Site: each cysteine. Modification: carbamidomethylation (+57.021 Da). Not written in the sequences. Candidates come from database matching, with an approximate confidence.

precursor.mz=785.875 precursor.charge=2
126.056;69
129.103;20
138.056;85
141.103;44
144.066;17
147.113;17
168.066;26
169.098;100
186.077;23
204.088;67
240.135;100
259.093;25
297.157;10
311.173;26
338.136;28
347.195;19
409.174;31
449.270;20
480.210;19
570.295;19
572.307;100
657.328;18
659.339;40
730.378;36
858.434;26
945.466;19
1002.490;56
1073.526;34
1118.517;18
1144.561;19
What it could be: {"EEPAAAGSGAASPGAAEK": "99%"}
PTMs: none | Formula: C64H103N19O27 | Bond coverage: 11 of 17 | From protein: Myristoylated alanine-rich C-kinase substrate (MARCKS, A0A3Q2I5K2) | Position in protein: 75-92 | Organism: Equus caballus | Measured neutral mass: 1569.735 Da
Peak assignments:
129.103: y1-H2O
141.103: int(PA-CO)
147.113: y1
169.098: int(PA)
240.135: int(PAA)
259.093: b2
297.157: int(PGAA)
311.173: int(PAAA)
338.136: b3-H2O
347.195: y3
409.174: b4-H2O
480.210: b5-H2O
572.307: y6
659.339: y7
730.378: y8
858.434: y10
945.466: y11
1002.490: y12
1073.526: y13
1144.561: y14

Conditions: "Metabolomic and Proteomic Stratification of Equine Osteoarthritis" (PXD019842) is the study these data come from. Species sampled: Equus caballus. The sample: material: synovial fluid; extract: ProteoMiner depleted. Protease: trypsin. Note that the instrument was Q Exactive.